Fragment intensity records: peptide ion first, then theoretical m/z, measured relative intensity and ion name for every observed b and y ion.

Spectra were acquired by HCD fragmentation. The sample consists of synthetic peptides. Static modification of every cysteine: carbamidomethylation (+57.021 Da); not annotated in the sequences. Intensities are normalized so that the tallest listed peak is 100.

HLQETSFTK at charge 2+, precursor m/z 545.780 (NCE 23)
- 147.113(13.8) "y1"
- 248.160(14.8) "y2"
- 251.150(83.9) "b2"
- 379.209(6.8) "b3"
- 395.229(4.0) "y3"
- 472.727(5.3) "b8^2+"
- 477.251(4.3) "y8^2+"
- 482.261(4.6) "y4"
- 508.251(7.9) "b4"
- 583.309(10.2) "y5"
- 609.299(4.8) "b5"
- 696.331(6.2) "b6"
- 712.351(15.4) "y6"
- 840.410(100.0) "y7"
- 843.400(13.7) "b7"
- 944.447(14.9) "b8"
- 953.494(45.7) "y8"

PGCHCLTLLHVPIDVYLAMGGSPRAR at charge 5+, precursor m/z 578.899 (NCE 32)
- 155.081(4.2) "b2"
- 175.119(10.6) "y1"
- 322.185(3.2) "y6^2+"
- 350.696(20.8) "y7^2+"
- 397.192(4.5) "b10^3+"
- 413.670(1.8) "b7^2+"
- 416.216(38.7) "y8^2+"
- 430.214(2.2) "b11^3+"
- 451.735(100.0) "y9^2+"
- 470.212(2.7) "b8^2+"
- 499.310(2.2) "y4"
- 508.277(65.4) "y10^2+"
- 526.754(3.6) "b9^2+"
- 534.952(7.1) "y15^3+"
- 538.602(9.7) "b14^3+"
- 589.809(33.9) "y11^2+"
- 595.284(24.9) "b10^2+"
- 639.343(9.2) "y12^2+"
- 644.818(16.2) "b11^2+"
- 651.356(2.4) "y18^3+"
- 696.856(24.2) "y13^2+"
- 700.385(7.1) "y7"
- 749.887(4.7) "b13^2+"
- 753.398(9.8) "y14^2+"
- 801.925(16.6) "y15^2+"
- 807.400(35.1) "b14^2+"
- 856.934(24.0) "b15^2+"
- 859.458(3.2) "y23^3+"
- 938.466(11.0) "b16^2+"
- 1052.502(8.3) "b9"
- 1288.629(7.0) "b11"

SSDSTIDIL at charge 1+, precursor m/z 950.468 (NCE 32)
- 175.071(13.9) "b2"
- 245.186(12.7) "y2"
- 290.098(100.0) "b3"
- 377.130(28.8) "b4"
- 478.178(27.9) "b5"
- 591.262(10.8) "b6"
- 706.289(32.3) "b7"

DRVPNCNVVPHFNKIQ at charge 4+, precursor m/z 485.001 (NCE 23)
- 147.076(42.9) "y1"
- 260.160(5.1) "y2"
- 272.135(6.3) "b2"
- 291.653(14.5) "b5^2+"
- 371.204(55.6) "b3"
- 371.669(16.0) "b6^2+"
- 393.716(14.0) "y6^2+"
- 399.224(3.1) "y10^3+"
- 428.690(5.0) "b7^2+"
- 442.243(100.0) "y7^2+"
- 452.568(22.4) "y11^3+"
- 478.224(6.7) "b8^2+"
- 491.777(55.7) "y8^2+"
- 517.249(7.0) "b13^3+"
- 522.933(10.1) "y13^3+"
- 541.311(42.6) "y9^2+"
- 582.299(31.8) "b5"
- 598.333(82.8) "y10^2+"
- 649.367(4.6) "y5"
- 678.348(21.2) "y11^2+"
- 742.330(4.9) "b6"
- 856.373(3.5) "b7"
- 883.478(9.2) "y7"

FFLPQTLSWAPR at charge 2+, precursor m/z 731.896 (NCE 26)
- 295.144(58.5) "b2"
- 343.209(5.5) "y3"
- 408.228(6.8) "b3"
- 528.285(86.4) "y9^2+"
- 584.827(22.2) "y10^2+"
- 616.320(6.8) "y5"
- 830.452(10.7) "y7"
- 1055.563(100.0) "y9"

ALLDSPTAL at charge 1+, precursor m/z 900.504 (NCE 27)
- 185.128(11.1) "b2"
- 298.213(5.7) "b3"
- 304.187(3.9) "y3"
- 401.239(100.0) "y4"
- 413.239(5.4) "b4"
- 488.271(18.2) "y5"
- 500.271(17.9) "b5"
- 597.324(3.6) "b6"
- 603.298(2.9) "y6"
- 698.372(11.9) "b7"
- 716.383(7.2) "y7"
- 769.409(23.3) "b8"

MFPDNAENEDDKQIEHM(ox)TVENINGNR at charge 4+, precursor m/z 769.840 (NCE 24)
- 279.116(23.9) "b2"
- 346.183(2.5) "y3"
- 460.226(5.6) "y4"
- 638.643(1.7) "y16^3+"
- 650.807(2.6) "y11^2+"
- 676.276(1.4) "b6"
- 687.353(3.6) "y6"
- 715.328(2.2) "y12^2+"
- 754.321(1.8) "b19^3+"
- 816.396(5.6) "y7"
- 824.707(2.2) "y21^3+"
- 862.721(6.9) "y22^3+"
- 899.947(3.2) "y15^2+"
- 901.063(4.8) "y23^3+"
- 915.464(2.1) "y8"
- 933.414(100.0) "y24^3+"
- 957.460(3.0) "y16^2+"
- 982.437(7.6) "y25^3+"
- 1014.974(2.3) "y17^2+"
- 1016.512(4.3) "y9"
- 1136.517(2.3) "y19^2+"
- 1201.038(2.2) "y20^2+"
- 1236.556(1.5) "y21^2+"

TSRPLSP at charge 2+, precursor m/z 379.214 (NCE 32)
- 116.071(100.0) "y1"
- 189.087(2.7) "b2"
- 203.103(19.9) "y2"
- 278.166(1.0) "b5^2+"
- 321.682(0.7) "b6^2+"
- 345.188(24.5) "b3"
- 413.239(0.7) "y4"
- 442.241(3.5) "b4"
- 555.325(27.9) "b5"
- 569.341(5.6) "y5"
- 642.357(24.9) "b6"
- 656.373(10.3) "y6"

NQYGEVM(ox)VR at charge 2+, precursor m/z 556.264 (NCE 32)
- 175.119(11.5) "y1"
- 243.109(67.2) "b2"
- 274.187(8.0) "y2"
- 406.172(14.0) "b3"
- 421.223(17.8) "y3"
- 435.213(2.9) "y7^2+"
- 520.291(31.5) "y4"
- 592.236(0.8) "b5"
- 649.334(13.9) "y5"
- 706.355(100.0) "y6"
- 869.419(85.5) "y7"